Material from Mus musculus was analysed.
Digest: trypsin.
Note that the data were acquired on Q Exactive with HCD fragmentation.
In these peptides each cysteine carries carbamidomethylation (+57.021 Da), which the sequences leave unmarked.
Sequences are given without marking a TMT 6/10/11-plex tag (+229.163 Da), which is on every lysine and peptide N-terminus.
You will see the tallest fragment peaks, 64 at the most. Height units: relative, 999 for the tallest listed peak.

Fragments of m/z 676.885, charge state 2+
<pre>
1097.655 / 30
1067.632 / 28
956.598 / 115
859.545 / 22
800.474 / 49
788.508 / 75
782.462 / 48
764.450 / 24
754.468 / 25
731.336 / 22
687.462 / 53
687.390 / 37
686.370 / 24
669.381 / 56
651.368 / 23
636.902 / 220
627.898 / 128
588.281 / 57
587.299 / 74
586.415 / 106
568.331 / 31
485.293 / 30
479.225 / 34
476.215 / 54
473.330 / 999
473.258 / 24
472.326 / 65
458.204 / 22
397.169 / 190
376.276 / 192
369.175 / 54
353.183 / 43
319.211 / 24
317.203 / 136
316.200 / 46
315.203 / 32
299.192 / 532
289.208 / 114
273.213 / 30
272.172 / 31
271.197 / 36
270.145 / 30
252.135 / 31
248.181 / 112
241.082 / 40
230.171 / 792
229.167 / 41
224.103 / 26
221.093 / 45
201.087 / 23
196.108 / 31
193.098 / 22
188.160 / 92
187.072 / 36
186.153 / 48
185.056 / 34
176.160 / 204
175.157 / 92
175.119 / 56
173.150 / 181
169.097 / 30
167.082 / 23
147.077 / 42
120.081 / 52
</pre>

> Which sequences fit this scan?
S[+79.9663]PATTLPK, near certain, 99%

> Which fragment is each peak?
473.330 y2+
230.171 cleaved tag
376.276 y1+
397.169 b1+
627.898 p-H3PO4++
956.598 y7+
586.415 y3+
788.508 y5+
669.381 b5-H3PO4+
476.215 b2-H2O+
369.175 a1+
687.462 y4+
782.462 b6-H3PO4+
252.135 int PAT-H2O
568.331 b4-H3PO4+
270.145 int PAT
859.545 y6+

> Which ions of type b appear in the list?
b1.